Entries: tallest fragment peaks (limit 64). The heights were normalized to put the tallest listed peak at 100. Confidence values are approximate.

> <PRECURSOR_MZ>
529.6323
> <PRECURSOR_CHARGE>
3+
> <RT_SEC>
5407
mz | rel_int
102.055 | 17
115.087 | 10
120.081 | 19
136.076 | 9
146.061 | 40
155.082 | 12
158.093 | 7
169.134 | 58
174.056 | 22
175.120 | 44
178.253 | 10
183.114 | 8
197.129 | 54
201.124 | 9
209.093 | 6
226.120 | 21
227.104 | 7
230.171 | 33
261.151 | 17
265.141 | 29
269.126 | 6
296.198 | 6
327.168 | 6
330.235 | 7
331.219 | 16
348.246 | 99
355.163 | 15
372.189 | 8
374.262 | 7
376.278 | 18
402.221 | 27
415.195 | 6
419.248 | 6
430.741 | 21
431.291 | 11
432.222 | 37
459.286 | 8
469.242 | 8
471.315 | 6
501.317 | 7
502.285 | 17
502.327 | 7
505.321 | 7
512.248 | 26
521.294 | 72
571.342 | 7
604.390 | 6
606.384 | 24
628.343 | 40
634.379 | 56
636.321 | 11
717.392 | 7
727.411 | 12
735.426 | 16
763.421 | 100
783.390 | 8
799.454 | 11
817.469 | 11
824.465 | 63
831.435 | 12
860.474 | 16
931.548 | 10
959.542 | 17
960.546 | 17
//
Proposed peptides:
1. (tmt)-TW(kyn)IEPVVPGAER (90%)
Mods: a TMT 6/10/11-plex tag on the N-terminus and oxidation to kynurenine on W2
Chemical formula: C69[13C]4H116N17[15N]O21
Calculated mass: 1585.8667 Da
Error: +5.3 ppm
Bonds covered: 9 of 11
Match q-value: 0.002
Protein: DnaA N-terminal domain-containing protein (Dhaf_1987, B8FRB2)
Protein's organism: Desulfitobacterium hafniense
Neutral mass: 1585.875 Da
Order not fixed by the main ion series: G9-E11
Interpreted peaks: b4 763.421, b2 521.294, y8 824.465, PV-28 internal 169.134, b3 634.379, PV internal 197.129, y1 175.120, y6 628.343, y4 432.222, tag ion 230.171, y5^2 265.141, y5-17 512.248, a3 606.384, PGA internal 226.120, imm E 102.055, b6+i 960.546, b6 959.542, b5 860.474, b1 331.219, a4 735.426, PGAE internal 355.163, y7 727.411, PG internal 155.082, a6 931.548, y1-17 158.093, EP internal 227.104, PVV internal 296.198, y4-17 415.195, EP-18 internal 209.093

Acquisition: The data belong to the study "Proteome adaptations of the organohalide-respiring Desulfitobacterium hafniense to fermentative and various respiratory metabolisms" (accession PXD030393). Organism(s): Desulfitobacterium hafniense DCB-2. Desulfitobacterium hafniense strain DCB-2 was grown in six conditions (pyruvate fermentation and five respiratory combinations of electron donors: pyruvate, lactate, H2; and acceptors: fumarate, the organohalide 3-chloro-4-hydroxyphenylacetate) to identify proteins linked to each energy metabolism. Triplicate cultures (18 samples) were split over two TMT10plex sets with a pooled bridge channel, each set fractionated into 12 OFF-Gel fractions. Sample details: strain: DCB-2; material: cells; extract: OFF-Gel peptide fraction; fraction: 02. The proteins had been digested by trypsin. Measured on Orbitrap Fusion Lumos (HCD).